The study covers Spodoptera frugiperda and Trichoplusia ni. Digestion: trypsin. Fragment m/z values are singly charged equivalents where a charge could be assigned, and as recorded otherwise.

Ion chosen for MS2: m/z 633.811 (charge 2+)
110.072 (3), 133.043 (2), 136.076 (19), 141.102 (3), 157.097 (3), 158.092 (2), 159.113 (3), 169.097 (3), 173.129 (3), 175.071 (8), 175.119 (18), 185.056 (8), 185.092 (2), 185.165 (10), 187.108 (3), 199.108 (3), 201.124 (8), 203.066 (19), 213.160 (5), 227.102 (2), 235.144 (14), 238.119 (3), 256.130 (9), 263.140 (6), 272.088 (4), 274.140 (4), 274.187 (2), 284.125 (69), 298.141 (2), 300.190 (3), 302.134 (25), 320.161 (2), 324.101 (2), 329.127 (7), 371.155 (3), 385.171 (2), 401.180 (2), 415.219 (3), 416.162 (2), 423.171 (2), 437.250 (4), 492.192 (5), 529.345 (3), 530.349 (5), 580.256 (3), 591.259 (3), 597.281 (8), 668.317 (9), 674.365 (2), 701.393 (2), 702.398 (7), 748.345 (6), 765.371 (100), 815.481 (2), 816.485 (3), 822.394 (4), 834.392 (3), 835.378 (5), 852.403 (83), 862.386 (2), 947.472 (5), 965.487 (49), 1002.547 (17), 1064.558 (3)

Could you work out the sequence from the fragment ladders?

The uncharged mass of the precursor at m/z 633.811 (2+) is 1265.607 Da.

With water plus a proton (19.018) as the starting point, the y ladder from the C-terminus reads:
y1 175.119: +156.101 = R
y2 274.187: +99.068 = V
y3 437.250: +163.063 = Y
y4 597.281: +160.031 = C(+57.02)
y5 668.317: +71.036 = A
y6 765.371: +97.054 = P
y7 852.403: +87.032 = S
y8 965.487: +113.084 = L/I
y9 1064.558: +99.071 = V
Gap between the last y ion and the whole peptide (MH+): 202.06 = a gap that may be D + S (this step gives no order)

From a start of one proton (1.007), the b ions read from the N-terminal end:
b2 203.066: +202.059 = a gap that may be A + M, or D + S (this step gives no order)
b3 302.134: +99.068 = V
b4 415.219: +113.085 = L/I

Together the steps give {202.059}VLSPAC(cam)YVR, with each open stretch written as its mass. Any L could be I.

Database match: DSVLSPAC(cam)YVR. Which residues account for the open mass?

202.059 Da is DS, whose residues add up to 202.059.
Calculated mass 1265.607 Da; observed 1265.607 Da.

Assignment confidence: high
Annotated peaks:
y6	765.371
y7	852.403
b3-18	284.125
y8	965.487
b3	302.134
imm. Y	136.076
b2	203.066
y1	175.119
internal YV-28	235.144
internal VL-28	185.165
y5	668.317
internal SPA	256.130
a2	175.071
b2-18	185.056
y4	597.281
internal LS	201.124
internal PAC(cam)	329.127
internal YV	263.140
y6-17	748.345
internal PAC(cam)Y	492.192
y8-18	947.472
internal VL	213.160
y7-17	835.378
a3	274.140
y3	437.250
internal PA	169.097
internal SVL	300.190
y7-18	834.392
b4	415.219
y4-17	580.256
internal SV-28	159.113
internal PA-28	141.102
internal PAC(cam)YV	591.259
internal LS-28	173.129
y9	1064.558
internal SP-28	157.097
internal SPA-18	238.119
internal SV	187.108
y2	274.187
internal C(cam)Y	324.101
y1-17	158.092
internal C(cam)YV	423.171
internal SPAC(cam)	416.162
imm. C(cam)	133.043
internal SP	185.092